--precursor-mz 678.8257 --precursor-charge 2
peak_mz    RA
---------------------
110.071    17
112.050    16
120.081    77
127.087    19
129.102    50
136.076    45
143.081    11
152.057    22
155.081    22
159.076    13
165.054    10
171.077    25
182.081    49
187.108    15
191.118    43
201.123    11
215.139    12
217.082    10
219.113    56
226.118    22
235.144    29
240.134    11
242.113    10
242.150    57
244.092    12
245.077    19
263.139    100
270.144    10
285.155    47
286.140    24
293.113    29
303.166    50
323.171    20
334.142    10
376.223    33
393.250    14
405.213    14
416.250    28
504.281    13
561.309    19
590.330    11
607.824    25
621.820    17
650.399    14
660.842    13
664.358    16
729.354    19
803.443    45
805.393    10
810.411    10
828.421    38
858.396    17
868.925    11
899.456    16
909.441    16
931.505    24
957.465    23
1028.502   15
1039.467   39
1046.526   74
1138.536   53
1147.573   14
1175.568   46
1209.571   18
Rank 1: FAVSRLEQDEY, probability 99%
Molecular formula: C60H89N15O21
Mass error: +0.8 ppm
Backbone bonds with an ion: 9 of 10
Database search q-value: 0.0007
Source protein: Trifunctional enzyme subunit beta, mitochondrial (HADHB, P55084)
Protein's organism: Homo sapiens
Precursor neutral mass: 1355.637 Da
Interpreted peaks: {"120.081": "immonium F", "136.076": "immonium Y", "182.081": "y1", "191.118": "a2", "219.113": "b2", "293.113": "y2-H2O", "405.213": "b4", "561.309": "b5", "803.443": "b7", "931.505": "b8", "1039.467": "y8", "1046.526": "b9", "1138.536": "y9", "1147.573": "a10", "1175.568": "b10", "1209.571": "y10"}

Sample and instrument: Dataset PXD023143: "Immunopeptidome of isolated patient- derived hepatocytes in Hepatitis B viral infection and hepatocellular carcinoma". Biological source: Homo sapiens. The sample: extract: HLA-I bound peptides (immunoprecipitation). Undigested sample; no protease applied. MS2 spectra: HCD, acquired on Orbitrap Fusion Lumos.